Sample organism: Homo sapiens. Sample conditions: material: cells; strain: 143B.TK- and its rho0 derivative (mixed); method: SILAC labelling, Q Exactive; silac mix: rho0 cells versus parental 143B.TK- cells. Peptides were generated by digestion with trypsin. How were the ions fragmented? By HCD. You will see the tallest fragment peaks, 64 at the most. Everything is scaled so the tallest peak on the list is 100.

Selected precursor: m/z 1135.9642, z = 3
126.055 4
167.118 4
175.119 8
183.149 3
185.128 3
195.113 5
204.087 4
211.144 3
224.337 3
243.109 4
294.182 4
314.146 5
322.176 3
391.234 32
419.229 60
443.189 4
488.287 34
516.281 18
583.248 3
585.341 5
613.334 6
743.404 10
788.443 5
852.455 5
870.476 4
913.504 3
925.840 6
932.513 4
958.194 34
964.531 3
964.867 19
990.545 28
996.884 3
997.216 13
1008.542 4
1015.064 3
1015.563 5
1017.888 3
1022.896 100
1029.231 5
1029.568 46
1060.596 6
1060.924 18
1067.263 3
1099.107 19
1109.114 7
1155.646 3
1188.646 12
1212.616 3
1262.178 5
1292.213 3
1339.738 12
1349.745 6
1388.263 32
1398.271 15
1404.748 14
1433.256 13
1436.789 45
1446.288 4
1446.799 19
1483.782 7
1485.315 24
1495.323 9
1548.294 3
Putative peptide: QPLPPPPPPSSIPAPAREPPGGQLLAVPAVSVDR via the M+1 peak (90%)
Chemical formula: C155H250N42O44; Cleavages seen: 15 of 33; Protein: CDK2-associated and cullin domain-containing protein 1 (CACUL1, Q86Y37); Position in protein: 34-67; Organism: Homo sapiens; Stretches of unproven order: Q1-P2, P8-S10, P13-A14, P15-E18, P19-L25, A26-V27, P28-S31, V32-D33
Peak identities:
175.119 y1
195.113 y3(2+)
243.109 int(GGQ)
322.176 b3-NH3
419.229 b4-NH3
516.281 b5-NH3
613.334 b6-NH3
743.404 y7
788.443 y16(2+)
913.504 y9
990.545 b10-H2O
1008.542 b10
1015.064 y20(2+)
1015.563 y20(2+) M+1
1022.896 y31(3+)
1060.596 y32(3+)
1060.924 y32(3+) M+1
1099.107 y22(2+)
1155.646 y23(2+)
1339.738 y27(2+)
1388.263 y28(2+)
1436.789 y29(2+)
1485.315 y30(2+)